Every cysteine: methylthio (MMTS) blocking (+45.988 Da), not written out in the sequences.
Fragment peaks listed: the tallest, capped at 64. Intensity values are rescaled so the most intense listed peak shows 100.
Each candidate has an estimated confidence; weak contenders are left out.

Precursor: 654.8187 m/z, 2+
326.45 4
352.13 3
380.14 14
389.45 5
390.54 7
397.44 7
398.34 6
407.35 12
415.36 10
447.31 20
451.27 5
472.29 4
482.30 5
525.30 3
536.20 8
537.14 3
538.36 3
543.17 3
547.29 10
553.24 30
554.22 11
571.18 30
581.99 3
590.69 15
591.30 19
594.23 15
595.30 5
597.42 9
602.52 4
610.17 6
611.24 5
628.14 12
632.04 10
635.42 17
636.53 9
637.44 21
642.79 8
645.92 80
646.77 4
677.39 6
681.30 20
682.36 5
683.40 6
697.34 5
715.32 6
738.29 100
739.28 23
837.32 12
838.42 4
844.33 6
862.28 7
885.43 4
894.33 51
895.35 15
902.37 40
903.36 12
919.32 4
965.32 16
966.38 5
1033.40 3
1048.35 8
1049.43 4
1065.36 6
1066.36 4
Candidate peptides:
- GASQAGVGSFGNTR	very high
Mods: none | Formula: C53H85N19O20 | Monoisotopic mass: 1307.6218 Da | Precursor error: +0.8 ppm | Explained intensity: 66% | Bond coverage: 11 of 13 | From protein: Calponin-homology (CH) domain-containing protein (BEMITA_LOCUS2284, A0A9P0A3S2) | Protein positions: 152-165 | Observed mass: 1307.623 Da | Order not fixed by the main ion series: G1-A2, T13-R14
Peak assignments: 543.17 (a7); 547.29 (y11^2+); 553.24 (b7-H2O); 571.18 (b7); 590.69 (y12^2+); 594.23 (y5); 595.30 (y5 iso1); 610.17 (b8-H2O); 628.14 (b8); 645.92 (parent-H2O^2+); 681.30 (y6); 682.36 (y6 iso1); 697.34 (b9-H2O); 715.32 (b9); 738.29 (y7); 739.28 (y7 iso1); 837.32 (y8); 838.42 (y8 iso1); 844.33 (b10-H2O); 862.28 (b10); 894.33 (y9); 895.35 (y9 iso1); 902.37 (b11-NH3); 903.36 (b11-NH3 iso1); 919.32 (b11); 965.32 (y10); 966.38 (y10 iso1); 1033.40 (b12)

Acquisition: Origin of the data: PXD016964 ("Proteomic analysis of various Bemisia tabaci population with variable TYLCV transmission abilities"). The sample was sourced from Bemisia tabaci. Experimental condition: material: whole adult insects; medium: cotton seedlings. Proteolytic enzyme: trypsin. MS instrument: LTQ Orbitrap Velos. Fragments were measured at unit resolution, so match them within 0.5 m/z.